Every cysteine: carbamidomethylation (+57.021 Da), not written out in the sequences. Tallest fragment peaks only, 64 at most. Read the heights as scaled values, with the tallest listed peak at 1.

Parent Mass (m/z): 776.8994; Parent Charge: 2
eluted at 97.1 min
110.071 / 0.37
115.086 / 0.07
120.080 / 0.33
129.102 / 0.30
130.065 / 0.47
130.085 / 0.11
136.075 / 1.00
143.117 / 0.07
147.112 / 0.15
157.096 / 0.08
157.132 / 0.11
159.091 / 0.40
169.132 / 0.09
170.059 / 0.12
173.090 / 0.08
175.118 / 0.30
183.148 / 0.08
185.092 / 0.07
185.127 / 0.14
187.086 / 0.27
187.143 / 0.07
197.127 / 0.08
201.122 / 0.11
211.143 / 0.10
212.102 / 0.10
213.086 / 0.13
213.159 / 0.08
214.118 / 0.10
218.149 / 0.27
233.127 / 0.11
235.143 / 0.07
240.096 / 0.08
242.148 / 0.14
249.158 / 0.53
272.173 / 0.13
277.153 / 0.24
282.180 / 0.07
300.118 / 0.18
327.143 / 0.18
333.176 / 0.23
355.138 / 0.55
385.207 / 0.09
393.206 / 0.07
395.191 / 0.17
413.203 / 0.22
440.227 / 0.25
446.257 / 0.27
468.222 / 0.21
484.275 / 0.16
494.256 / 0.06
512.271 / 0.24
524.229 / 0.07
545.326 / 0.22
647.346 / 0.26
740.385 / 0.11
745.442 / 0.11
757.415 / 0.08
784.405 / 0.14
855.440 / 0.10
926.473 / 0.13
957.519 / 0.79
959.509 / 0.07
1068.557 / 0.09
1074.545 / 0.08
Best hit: (pyro)-QGWLQPDSIVIDAK
Conf.: secure
Competing matches: none close
PTMs: cyclisation to pyroglutamate on the N-terminus
Molecular formula: C71H109N17O22
Calculated monoisotopic mass: 1551.7933 Da
Matched intensity: 40%
Backbone bonds with an ion: 9 of 13
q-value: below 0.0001
Protein's organism: Nitrospira moscoviensis
Measured neutral mass: 1551.784 Da
Explained peaks:
y_9 957.519
b_3 355.138
imm(W) 159.091
y_1-H2O 129.102
y_2 218.149
y_4 446.257
a_4 440.227
int PDSIV 512.271
y_3 333.176
int PDSI 413.203
y_5 545.326
b_4 468.222
a_3 327.143
int PDS 300.118
y_1 147.112
y_2-NH3 201.122
y_1-NH3 130.085
y_7 745.442
y_10-NH3 1068.557

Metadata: The sample under study is from Nitrospira moscoviensis. Experimental condition: run type: fraction series; strain: M-1; genome: NZ_CP011801.1; material: cells; medium: NOB mineral salts medium with nitrite; setting: membrane bioreactor, steady state; extract: soluble protein fraction, high pH reversed-phase fractionated; fraction: high pH fraction 6. Digest: trypsin. Instrument used: Q Exactive.